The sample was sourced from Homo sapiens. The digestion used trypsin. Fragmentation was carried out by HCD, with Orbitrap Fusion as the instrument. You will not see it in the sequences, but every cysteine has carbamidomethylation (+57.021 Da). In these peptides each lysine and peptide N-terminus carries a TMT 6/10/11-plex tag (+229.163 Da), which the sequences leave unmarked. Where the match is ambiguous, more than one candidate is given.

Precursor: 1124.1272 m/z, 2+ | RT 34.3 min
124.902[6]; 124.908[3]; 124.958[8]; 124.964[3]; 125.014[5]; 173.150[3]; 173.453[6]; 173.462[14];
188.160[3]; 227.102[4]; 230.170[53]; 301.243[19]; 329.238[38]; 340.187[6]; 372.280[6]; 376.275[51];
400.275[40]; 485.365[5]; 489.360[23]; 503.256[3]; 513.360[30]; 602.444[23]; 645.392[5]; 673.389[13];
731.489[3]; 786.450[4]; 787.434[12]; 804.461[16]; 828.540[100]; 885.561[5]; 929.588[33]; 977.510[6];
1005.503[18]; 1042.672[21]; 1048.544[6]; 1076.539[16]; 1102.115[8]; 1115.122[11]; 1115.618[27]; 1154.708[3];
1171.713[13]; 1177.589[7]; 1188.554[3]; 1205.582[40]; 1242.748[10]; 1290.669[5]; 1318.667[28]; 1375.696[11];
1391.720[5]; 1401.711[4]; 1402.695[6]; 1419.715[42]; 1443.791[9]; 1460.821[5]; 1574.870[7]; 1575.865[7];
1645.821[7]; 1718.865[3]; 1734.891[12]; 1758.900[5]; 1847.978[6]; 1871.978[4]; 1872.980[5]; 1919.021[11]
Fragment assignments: [(376.275, "y1+"), (489.360, "y2+"), (602.444, "y3+"), (731.489, "y4+"), (828.540, "y5+"), (929.588, "y6+"), (1042.672, "y7+"), (1171.713, "y8+"), (1242.748, "y9+"), (1460.821, "y10+"), (1574.870, "y11+"), (1734.891, "y12+"), (1847.978, "y13+"), (1919.021, "y14+"), (329.238, "b1+"), (400.275, "b2+"), (513.360, "b3+"), (673.389, "b4+"), (787.434, "b5+"), (1005.503, "b6+"), (1076.539, "b7+"), (1205.582, "b8+"), (1318.667, "b9+"), (1419.715, "b10+"), (1645.821, "b12+"), (1758.900, "b13+"), (1871.978, "b14+"), (1443.791, "y10-NH3+"), (1188.554, "b8-NH3+"), (1401.711, "b10-H2O+"), (1402.695, "b10-NH3+"), (301.243, "a1+"), (372.280, "a2+"), (485.365, "a3+"), (645.392, "a4+"), (977.510, "a6+"), (1048.544, "a7+"), (1177.589, "a8+"), (1290.669, "a9+"), (1391.720, "a10+"), (1115.122, "precursor-H2O++"), (1115.618, "precursor-NH3++"), (227.102, "internal PE"), (340.187, "internal PEL"), (230.170, "intact tag"), (1575.865, "y11+ iso1"), (1872.980, "b14+ iso1")]
Top candidate: VALCNW[+31.9898]AELTPELLK [90%]
Mods: dioxidation on W6
Elemental formula: C96[13C]8H169N21[15N]2O29S
Theoretical neutral mass: 2246.2386 Da
Precursor error: +0.5 ppm
Explained intensity: 89%
Protein: Ropporin-1B (ROPN1B, Q9BZX4)
Residues: 59-73
Organism: Homo sapiens
Observed mass: 2246.240 Da